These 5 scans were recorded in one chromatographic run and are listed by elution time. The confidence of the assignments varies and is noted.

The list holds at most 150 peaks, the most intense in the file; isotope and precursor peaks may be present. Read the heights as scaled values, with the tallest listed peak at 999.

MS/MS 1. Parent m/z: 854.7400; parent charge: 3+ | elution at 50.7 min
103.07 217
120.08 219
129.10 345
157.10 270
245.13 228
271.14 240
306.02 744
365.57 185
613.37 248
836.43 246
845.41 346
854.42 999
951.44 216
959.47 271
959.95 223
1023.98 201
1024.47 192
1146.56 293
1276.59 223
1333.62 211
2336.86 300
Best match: VGNPFELDTQQGPQ(deam)VDKEQFER
Certainty: 40%
Competing matches: VGNPFELDTQQGPQVDKEQFER selected as M+1 [25%]; VGN(deam)PFELDTQQGPQVDKEQFER [10%]; other [25%]
Assigned peaks, taking the likeliest candidate: F immonium at 120.08 | a2 at 129.10 | b2 at 157.10 | int(PF) at 245.13 | b3 at 271.14 | y6 at 836.43 | y7 at 951.44 | y16²⁺ at 959.95 | y19²⁺ at 1146.56 | y10 at 1276.59 | y11 at 1333.62

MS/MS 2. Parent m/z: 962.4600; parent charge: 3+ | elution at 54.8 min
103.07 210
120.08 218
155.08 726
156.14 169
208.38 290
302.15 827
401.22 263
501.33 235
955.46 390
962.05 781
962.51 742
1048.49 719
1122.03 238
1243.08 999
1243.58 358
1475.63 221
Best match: (+26)-AGFVGGQFWSVYTPC(cam)DTQNKDAVRR
Certainty: 40%
Competing matches: other [60%]
Assigned peaks: F immonium at 120.08 | b2 at 155.08 | b3 at 302.15 | b4 at 401.22 | y4 at 501.33 | y16²⁺ at 955.46 | y17²⁺ at 1048.49 | y18²⁺ at 1122.03 | y21²⁺ at 1243.08 | y21²⁺ isotope at 1243.58

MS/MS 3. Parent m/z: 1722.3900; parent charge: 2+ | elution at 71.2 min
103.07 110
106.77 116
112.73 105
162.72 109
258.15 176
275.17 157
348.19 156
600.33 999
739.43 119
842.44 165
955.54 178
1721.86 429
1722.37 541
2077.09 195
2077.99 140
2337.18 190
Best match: YIAIASTTVETTDPEKEVEPALELLEPIDQK selected as M+1
Certainty: 60%
Competing matches: other [40%]
Assigned peaks: y2-NH3 at 258.15 | y2 at 275.17 | b3 at 348.19 | y5 at 600.33 | y7 at 842.44 | y8 at 955.54 | y18 at 2077.09 | b19 at 2077.99

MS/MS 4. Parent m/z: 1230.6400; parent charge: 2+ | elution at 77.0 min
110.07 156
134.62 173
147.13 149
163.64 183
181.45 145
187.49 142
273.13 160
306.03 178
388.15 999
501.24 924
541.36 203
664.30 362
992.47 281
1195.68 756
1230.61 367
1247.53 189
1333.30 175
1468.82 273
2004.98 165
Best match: (fo)-MLDLYSQISSVPIGYSHPALLK
Certainty: 40%
Competing matches: other [60%]
Assigned peaks: H immonium at 110.07 | b2 at 273.13 | b3 at 388.15 | b4 at 501.24 | y5 at 541.36 | b5 at 664.30 | b8 at 992.47 | y11 at 1195.68 | y14 at 1468.82

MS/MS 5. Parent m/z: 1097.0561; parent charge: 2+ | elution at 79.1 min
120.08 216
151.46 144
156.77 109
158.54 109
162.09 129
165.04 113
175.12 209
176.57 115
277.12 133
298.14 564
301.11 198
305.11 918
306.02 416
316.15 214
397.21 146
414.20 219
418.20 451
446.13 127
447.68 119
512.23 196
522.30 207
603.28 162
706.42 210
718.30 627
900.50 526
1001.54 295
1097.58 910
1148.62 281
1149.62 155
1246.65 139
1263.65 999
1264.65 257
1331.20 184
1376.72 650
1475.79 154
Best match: (ac)-FDLGQDVIDFTGHALALYR
Certainty: 90%
Monoisotopic mass: 2192.0902 Da
Assigned peaks: F immonium at 120.08 | a1 at 162.09 | y1 at 175.12 | a2 at 277.12 | int(GQD) at 301.11 | b2 at 305.11 | int(DLGQ) at 414.20 | b3 at 418.20 | y4 at 522.30 | b5 at 603.28 | y6 at 706.42 | b6 at 718.30 | y8 at 900.50 | y9 at 1001.54 | y10 at 1148.62 | y10 isotope at 1149.62 | y11 at 1263.65 | y11 isotope at 1264.65 | y12 at 1376.72 | y13 at 1475.79

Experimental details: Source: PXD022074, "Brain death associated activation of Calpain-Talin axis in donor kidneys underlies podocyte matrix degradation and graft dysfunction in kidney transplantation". The biological material was derived from Homo sapiens. The sample: run type: fraction series; material: kidney cortex biopsy, pooled; fraction: gel slice 13. Digestion was done with trypsin. For these measurements the instrument was Q Exactive HF.